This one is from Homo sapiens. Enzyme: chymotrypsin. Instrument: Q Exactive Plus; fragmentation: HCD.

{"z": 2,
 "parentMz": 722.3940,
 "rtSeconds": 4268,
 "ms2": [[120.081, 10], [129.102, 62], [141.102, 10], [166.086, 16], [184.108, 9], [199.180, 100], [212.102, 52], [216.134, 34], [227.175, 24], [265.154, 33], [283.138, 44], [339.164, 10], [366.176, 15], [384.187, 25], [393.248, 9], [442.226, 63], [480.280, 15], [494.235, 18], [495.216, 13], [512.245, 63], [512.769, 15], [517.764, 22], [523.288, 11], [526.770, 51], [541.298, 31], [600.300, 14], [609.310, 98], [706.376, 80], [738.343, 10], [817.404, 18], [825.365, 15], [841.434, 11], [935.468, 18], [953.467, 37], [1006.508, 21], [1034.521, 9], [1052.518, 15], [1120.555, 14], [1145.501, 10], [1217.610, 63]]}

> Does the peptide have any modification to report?
No, nothing to report.

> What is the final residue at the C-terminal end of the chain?
Phenylalanine (F).

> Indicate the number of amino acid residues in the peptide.
The peptide has 13 residues.

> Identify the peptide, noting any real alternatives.
LIPNATQPESKVF (99%)

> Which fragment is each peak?
120.081 imm. F | 166.086 y1 | 184.108 int PN-28 | 199.180 a2 | 212.102 int PN | 216.134 int SK | 227.175 b2 | 265.154 y2 | 283.138 int PNA | 384.187 int PNAT | 393.248 y3 | 442.226 int PESK | 480.280 y4 | 512.245 int PNATQ | 541.298 int PESKV | 600.300 y11-18^2+ | 609.310 y11^2+ | 706.376 y6 | 817.404 y7-17 | 1006.508 y9 | 1034.521 b10-17 | 1120.555 y10 | 1217.610 y11

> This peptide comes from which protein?
14-3-3 protein beta/alpha (YWHAB, P31946), residues 107 to 119.

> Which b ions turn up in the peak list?
b2.